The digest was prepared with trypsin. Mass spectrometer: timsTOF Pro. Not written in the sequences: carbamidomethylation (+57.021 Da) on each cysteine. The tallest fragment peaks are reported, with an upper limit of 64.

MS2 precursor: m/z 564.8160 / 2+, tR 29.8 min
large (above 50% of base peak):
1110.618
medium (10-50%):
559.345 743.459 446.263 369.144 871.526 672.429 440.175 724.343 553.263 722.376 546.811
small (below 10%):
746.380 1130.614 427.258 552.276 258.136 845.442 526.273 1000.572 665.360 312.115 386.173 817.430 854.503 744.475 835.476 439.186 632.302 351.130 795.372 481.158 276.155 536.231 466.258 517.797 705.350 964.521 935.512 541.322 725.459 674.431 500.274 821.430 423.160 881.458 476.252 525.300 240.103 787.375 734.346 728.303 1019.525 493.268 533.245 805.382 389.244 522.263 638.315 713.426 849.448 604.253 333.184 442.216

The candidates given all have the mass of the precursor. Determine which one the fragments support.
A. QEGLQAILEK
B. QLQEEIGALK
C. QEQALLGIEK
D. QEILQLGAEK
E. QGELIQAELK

C; QEQALLGIEK.

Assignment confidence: 0.99
Peak assignments:
276.16	y2
389.24	y3
446.26	y4
559.35	y5
672.43	y6
743.46	y7
871.53	y8
1000.57	y9
386.17	b3
725.46	y7-H2O
854.50	y8-NH3
427.26	y8-H2O++
369.14	b3-NH3
439.19	b4-H2O
440.18	b4-NH3
552.28	b5-H2O
553.26	b5-NH3
665.36	b6-H2O
722.38	b7-H2O
835.48	b8-H2O
964.52	b9-H2O